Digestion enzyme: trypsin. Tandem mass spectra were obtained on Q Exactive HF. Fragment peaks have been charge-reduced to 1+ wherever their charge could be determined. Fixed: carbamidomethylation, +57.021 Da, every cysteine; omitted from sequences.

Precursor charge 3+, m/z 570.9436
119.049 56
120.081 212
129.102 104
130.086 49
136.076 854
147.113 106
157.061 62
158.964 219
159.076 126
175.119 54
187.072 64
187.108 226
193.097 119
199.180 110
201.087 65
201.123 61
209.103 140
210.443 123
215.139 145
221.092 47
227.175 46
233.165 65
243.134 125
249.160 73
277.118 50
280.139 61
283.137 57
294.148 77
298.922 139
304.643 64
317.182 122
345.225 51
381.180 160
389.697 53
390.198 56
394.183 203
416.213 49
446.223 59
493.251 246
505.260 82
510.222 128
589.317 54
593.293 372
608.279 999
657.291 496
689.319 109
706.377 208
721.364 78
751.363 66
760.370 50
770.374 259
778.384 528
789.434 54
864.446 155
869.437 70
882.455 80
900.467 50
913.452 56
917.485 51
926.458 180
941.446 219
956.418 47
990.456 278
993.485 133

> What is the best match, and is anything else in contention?
HAANVDIGYLFESM(ox)K
Posterior probability: 0.99

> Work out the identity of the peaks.
y1 (147.113), y2 (294.148), y3 (381.180), y4 (510.222), y5 (657.291), y6 (770.374), y8 (990.456), b2 (209.103), b3 (280.139), b4 (394.183), b5 (493.251), b6 (608.279), b6^2+ (304.643), b7 (721.364), b8 (778.384), b8^2+ (389.697), b9 (941.446), y1-18 (129.102), y1-17 (130.086), y2-17 (277.118), y3-64 (317.182), y4-64 (446.223), y5-64 (593.293), y6-64 (706.377), y7-64 (869.437), y8-64 (926.458), b8-18 (760.370), a9 (913.452), int GY-28 (193.097), int GY (221.092), imm F (120.081), imm Y (136.076)

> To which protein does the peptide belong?
Protein-disulfide isomerase (NCAV_1309, A0A2K5AS67), residues 112 to 126.

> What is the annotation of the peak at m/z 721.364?
Ion: b7. m/z: 721.364. Corresponds to the first 7 residues (HAANVDI), charge 1+.

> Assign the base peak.
The signal at m/z 608.279 corresponds to b6, namely the first 6 residues (HAANVD), charge 1+.

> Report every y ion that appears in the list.
y1, y2, y3, y4, y5, y6 and y8.